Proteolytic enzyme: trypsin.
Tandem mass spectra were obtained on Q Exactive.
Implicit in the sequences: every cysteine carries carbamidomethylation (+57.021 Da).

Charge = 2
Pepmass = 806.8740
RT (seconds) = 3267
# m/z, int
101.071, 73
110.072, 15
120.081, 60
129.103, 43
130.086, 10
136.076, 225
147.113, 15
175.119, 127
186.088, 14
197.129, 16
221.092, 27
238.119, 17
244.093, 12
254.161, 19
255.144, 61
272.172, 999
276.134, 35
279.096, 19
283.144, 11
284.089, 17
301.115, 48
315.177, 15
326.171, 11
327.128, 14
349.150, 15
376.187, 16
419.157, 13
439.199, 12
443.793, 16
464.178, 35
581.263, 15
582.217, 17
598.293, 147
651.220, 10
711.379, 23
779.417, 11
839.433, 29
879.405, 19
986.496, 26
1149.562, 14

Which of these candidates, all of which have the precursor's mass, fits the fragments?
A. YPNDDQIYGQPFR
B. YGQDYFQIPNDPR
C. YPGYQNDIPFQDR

YGQDYFQIPNDPR, candidate B.

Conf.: 99%
What each peak is: 272.172: y2; 136.076: imm. Y; 598.293: y5; 175.119: y1; 101.071: imm. Q; 255.144: y2-17; 120.081: imm. F; 301.115: int. GQD; 464.178: b4; 276.134: int. FQ; 839.433: y7; 221.092: b2; 986.496: y8; 711.379: y6; 254.161: y2-18; 279.096: int. DY; 581.263: y5-17; 349.150: b3; 1149.562: y9; 186.088: int. GQ; 327.128: int. PND; 244.093: int. QD; 439.199: int. YFQ